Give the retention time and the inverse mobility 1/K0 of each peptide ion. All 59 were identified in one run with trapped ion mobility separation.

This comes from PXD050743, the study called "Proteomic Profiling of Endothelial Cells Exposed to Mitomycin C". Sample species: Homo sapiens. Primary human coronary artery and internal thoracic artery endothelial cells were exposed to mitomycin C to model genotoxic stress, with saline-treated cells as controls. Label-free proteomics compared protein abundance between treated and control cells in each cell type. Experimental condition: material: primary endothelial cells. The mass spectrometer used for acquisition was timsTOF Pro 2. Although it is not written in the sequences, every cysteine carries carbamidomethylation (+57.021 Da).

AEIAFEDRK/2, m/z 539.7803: 12.6 min, 1/K0 0.890
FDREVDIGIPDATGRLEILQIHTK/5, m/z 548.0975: 49.7 min, 1/K0 0.864
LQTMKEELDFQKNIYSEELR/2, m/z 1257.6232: 37.8 min, 1/K0 1.328
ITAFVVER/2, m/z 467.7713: 25.5 min, 1/K0 0.819
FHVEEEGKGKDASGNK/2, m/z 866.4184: 6.5 min, 1/K0 1.073
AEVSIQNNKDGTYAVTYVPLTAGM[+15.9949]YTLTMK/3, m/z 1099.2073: 51.4 min, 1/K0 1.317
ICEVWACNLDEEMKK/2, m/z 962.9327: 34.2 min, 1/K0 1.220
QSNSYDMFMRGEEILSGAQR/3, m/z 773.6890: 47.7 min, 1/K0 0.920
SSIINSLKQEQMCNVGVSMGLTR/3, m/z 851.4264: 44.7 min, 1/K0 1.068
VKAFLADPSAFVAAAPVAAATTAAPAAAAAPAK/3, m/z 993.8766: 54.4 min, 1/K0 1.276
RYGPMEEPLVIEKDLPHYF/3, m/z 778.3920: 52.8 min, 1/K0 1.020
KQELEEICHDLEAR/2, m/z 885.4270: 25.1 min, 1/K0 1.110
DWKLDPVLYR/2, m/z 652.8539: 41.5 min, 1/K0 0.979
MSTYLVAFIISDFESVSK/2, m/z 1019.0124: 64.1 min, 1/K0 1.215
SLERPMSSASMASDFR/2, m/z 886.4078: 25.0 min, 1/K0 1.144
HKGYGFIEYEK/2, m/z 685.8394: 17.0 min, 1/K0 1.004
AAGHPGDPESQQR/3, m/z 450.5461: 5.7 min, 1/K0 0.764
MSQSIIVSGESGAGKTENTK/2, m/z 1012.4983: 15.8 min, 1/K0 1.261
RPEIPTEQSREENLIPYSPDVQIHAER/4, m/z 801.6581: 34.2 min, 1/K0 1.022
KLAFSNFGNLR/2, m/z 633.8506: 32.4 min, 1/K0 0.979
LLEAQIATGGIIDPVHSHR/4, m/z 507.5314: 37.4 min, 1/K0 0.811
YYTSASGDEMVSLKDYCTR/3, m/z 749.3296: 27.8 min, 1/K0 1.023
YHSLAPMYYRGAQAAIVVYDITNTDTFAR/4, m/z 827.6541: 55.1 min, 1/K0 1.079
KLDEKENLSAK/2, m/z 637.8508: 7.3 min, 1/K0 0.950
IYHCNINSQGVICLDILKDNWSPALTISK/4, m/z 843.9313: 56.5 min, 1/K0 1.062
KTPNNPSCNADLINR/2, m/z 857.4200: 13.1 min, 1/K0 1.061
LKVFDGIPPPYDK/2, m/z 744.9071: 35.0 min, 1/K0 1.077
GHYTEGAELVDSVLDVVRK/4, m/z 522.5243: 52.9 min, 1/K0 0.837
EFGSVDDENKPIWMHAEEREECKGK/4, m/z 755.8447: 22.8 min, 1/K0 0.937
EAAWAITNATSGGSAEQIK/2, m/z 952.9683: 30.6 min, 1/K0 1.156
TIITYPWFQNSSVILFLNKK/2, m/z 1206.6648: 61.0 min, 1/K0 1.388
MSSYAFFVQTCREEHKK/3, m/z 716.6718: 23.1 min, 1/K0 0.966
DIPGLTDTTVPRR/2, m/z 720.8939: 26.1 min, 1/K0 1.052
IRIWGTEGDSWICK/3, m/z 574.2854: 40.1 min, 1/K0 0.788
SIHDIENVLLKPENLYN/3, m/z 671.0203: 51.3 min, 1/K0 0.866
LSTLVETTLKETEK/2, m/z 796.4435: 29.7 min, 1/K0 1.123
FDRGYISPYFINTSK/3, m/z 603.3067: 37.2 min, 1/K0 0.867
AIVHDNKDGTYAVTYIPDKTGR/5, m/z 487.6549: 20.3 min, 1/K0 0.844
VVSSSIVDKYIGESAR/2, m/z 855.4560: 31.2 min, 1/K0 1.154
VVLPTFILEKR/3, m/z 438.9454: 47.8 min, 1/K0 0.780
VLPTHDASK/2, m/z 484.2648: 6.7 min, 1/K0 0.849
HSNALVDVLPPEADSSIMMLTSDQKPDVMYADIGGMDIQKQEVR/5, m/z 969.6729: 58.8 min, 1/K0 1.199
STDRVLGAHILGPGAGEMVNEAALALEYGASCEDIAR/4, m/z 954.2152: 58.8 min, 1/K0 1.122
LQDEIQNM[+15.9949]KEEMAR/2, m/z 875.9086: 12.8 min, 1/K0 1.088
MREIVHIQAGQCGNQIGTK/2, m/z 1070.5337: 19.0 min, 1/K0 1.237
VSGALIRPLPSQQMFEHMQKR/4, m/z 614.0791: 33.6 min, 1/K0 0.898
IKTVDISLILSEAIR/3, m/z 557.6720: 59.4 min, 1/K0 0.824
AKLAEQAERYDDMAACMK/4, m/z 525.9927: 21.8 min, 1/K0 0.808
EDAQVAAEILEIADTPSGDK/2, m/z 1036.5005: 53.3 min, 1/K0 1.226
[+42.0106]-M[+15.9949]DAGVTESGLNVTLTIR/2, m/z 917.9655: 49.9 min, 1/K0 1.244
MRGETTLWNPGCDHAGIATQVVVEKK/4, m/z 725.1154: 30.9 min, 1/K0 0.979
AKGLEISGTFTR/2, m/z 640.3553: 22.8 min, 1/K0 0.965
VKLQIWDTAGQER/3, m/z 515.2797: 29.8 min, 1/K0 0.799
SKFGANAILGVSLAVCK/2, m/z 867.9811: 45.4 min, 1/K0 1.123
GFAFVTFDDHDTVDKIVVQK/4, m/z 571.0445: 47.8 min, 1/K0 0.793
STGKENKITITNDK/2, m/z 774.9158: 7.7 min, 1/K0 1.027
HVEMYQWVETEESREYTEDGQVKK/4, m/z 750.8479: 29.7 min, 1/K0 0.959
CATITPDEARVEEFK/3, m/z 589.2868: 24.2 min, 1/K0 0.921
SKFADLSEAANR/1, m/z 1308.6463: 15.5 min, 1/K0 1.552